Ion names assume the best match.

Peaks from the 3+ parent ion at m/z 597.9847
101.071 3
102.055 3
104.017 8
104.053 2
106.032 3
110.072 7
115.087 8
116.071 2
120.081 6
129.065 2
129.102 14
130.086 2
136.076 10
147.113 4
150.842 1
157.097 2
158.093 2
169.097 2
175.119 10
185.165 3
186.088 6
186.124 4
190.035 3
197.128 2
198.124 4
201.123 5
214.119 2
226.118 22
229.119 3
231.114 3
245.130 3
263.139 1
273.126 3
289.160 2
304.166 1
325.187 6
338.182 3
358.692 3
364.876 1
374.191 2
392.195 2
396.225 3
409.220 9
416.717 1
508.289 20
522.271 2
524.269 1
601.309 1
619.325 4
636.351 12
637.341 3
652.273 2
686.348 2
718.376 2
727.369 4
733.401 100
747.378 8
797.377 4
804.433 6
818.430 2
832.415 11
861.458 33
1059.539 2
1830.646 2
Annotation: 733.401 y6, 861.458 y8, 226.118 internal PQ, 508.289 y4, 129.102 internal VG-CO, 636.351 y5, 832.415 b7, 136.076 imm Y, 175.119 y1, 409.220 y3, 325.187 internal PQV, 186.088 internal AN, 120.081 imm F, 804.433 y7, 201.123 internal VE-CO, 186.124 internal NV-CO, 198.124 internal PQ-CO, 619.325 y5-NH3, 338.182 y2, 101.071 imm Q, 396.225 internal APQV, 102.055 imm E, 229.119 internal VE, 358.692 y6-NH3^2, 273.126 b2-H2O, 116.071 a1, 157.097 internal VG, 718.376 b6, 158.093 y1-NH3, 129.065 internal GA, 214.119 internal NV, 169.097 internal AP, 392.195 y3-NH3, 1059.539 b10, 263.139 a2, 416.717 b7^2
Best match: E(me)FKVEANVGAPQVAYR
Match probability: 0.70
Alternative assignments: EFKVE(me)ANVGAPQVAYR, 0.15; other, 0.15
Protein: Elongation factor G (fusA, P80868)
Neutral mass: 1790.932 Da

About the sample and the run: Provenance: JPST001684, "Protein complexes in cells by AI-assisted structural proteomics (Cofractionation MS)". Species of origin: Bacillus subtilis subsp. subtilis str. 168. Sample conditions: strain: 168. Proteins were cut into peptides with trypsin. For these measurements the instrument was Q Exactive.